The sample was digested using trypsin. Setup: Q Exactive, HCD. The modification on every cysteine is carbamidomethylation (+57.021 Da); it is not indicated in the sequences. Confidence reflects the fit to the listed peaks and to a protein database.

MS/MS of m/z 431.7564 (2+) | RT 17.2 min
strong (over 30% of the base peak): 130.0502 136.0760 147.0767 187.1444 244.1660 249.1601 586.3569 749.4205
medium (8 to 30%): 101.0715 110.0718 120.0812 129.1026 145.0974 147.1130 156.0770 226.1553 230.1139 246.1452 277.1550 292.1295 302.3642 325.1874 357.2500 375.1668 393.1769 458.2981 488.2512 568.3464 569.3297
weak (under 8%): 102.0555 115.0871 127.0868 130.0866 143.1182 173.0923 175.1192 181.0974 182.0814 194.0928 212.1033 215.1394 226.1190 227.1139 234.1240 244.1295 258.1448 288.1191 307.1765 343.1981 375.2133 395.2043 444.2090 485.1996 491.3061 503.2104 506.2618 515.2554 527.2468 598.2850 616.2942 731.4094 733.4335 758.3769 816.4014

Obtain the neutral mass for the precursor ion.
861.498 Da [(m/z − 1.00728) × 2].

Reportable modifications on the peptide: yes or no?
No reportable modification.

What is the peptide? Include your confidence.
LYQTLPK - 0.99

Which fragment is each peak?
101.0715 (imm(Q)), 129.1026 (y1-H2O), 130.0866 (y1-NH3), 136.0760 (imm(Y)), 147.1130 (y1), 187.1444 (internal TL-CO), 212.1033 (internal QT-H2O), 215.1394 (internal TL), 226.1553 (y2-H2O), 230.1139 (internal QT), 244.1660 (y2), 249.1601 (a2), 277.1550 (b2), 292.1295 (internal YQ), 325.1874 (internal QTL-H2O), 343.1981 (internal QTL), 357.2500 (y3), 375.1668 (internal YQT-H2O), 375.2133 (y6^2+), 393.1769 (internal YQT), 458.2981 (y4), 488.2512 (b4-H2O), 506.2618 (b4), 568.3464 (y5-H2O), 569.3297 (y5-NH3), 586.3569 (y5), 731.4094 (y6-H2O), 749.4205 (y6)

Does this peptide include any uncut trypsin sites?
Zero missed sites.

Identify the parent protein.
Protoporphyrinogen oxidase (I8Y58_002106, A0AAN5R5N5), residues 251 to 257 (other genes whose proteins hold it: 5).

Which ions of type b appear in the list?
b2 and b4.

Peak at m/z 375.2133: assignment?
m/z 375.2133 is due to y6^2+, that is, the last 6 residues (YQTLPK), charge 2+.